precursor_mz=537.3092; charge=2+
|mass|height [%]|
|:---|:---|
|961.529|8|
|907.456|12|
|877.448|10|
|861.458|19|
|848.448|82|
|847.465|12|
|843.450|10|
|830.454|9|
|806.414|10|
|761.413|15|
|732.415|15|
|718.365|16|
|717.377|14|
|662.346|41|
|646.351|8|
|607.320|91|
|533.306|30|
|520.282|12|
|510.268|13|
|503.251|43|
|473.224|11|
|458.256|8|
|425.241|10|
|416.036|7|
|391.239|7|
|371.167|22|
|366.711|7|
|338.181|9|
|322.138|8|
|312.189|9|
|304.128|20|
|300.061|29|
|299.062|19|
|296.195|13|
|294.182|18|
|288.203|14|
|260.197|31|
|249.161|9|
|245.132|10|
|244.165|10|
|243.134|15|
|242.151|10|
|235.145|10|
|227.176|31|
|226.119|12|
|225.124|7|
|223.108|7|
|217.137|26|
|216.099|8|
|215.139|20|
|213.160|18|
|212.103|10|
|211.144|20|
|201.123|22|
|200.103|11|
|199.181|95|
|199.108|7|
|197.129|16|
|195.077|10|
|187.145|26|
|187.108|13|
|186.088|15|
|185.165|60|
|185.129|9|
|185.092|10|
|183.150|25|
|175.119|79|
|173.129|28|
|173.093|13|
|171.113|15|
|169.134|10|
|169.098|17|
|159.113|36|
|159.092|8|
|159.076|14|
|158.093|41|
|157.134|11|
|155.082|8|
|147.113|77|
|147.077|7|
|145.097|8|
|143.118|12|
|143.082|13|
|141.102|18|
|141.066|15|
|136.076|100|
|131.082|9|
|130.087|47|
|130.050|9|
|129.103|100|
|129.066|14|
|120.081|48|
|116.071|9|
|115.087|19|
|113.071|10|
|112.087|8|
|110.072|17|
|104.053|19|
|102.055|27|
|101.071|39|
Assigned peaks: 147.113 is y1; 260.197 is y2; 732.415 is y6; 366.711 is y6(2+); 861.458 is y7; 213.160 is b2; 129.103 is y1-H2O; 130.087 is y1-NH3; 843.450 is y7-H2O; 425.241 is b4-H2O; 185.165 is a2; 102.055 is imm(E)
Peptide call: IVETIEELK (0.90)
Mods: none
Formula: C48H84N10O17
Calculated monoisotopic mass: 1072.6016 Da
Error: +2.1 ppm
Bond coverage: 4 of 8
Protein: Zinc finger MYM-type protein 3 (ZMYM3, Q14202)
Protein positions: 912-920

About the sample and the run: The sample originates from Homo sapiens. The sample: strain: HCT116 RAD21-mAID-mClover OsTIR1; material: chromatin-bound protein immunoprecipitate. The protease here was trypsin. Instrument used: Q Exactive. The peak lists were processed by MaxQuant, which moves fragments of known charge to their 1+ m/z.